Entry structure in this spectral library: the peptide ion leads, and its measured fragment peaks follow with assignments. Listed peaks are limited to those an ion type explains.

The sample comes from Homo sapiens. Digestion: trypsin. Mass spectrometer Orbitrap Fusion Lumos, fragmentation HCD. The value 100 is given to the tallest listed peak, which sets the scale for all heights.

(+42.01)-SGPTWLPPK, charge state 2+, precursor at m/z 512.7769
mz:341.218 intensity:100 label:y3, mz:244.166 intensity:43 label:y2, mz:129.102 intensity:25 label:y1-H2O, mz:147.113 intensity:20 label:y1,
mz:159.092 intensity:19 label:imm(W), mz:367.162 intensity:14 label:b4-H2O, mz:130.086 intensity:10 label:y1-NH3, mz:553.237 intensity:8 label:b5-H2O,
mz:741.426 intensity:7 label:y6
Match probability: 99%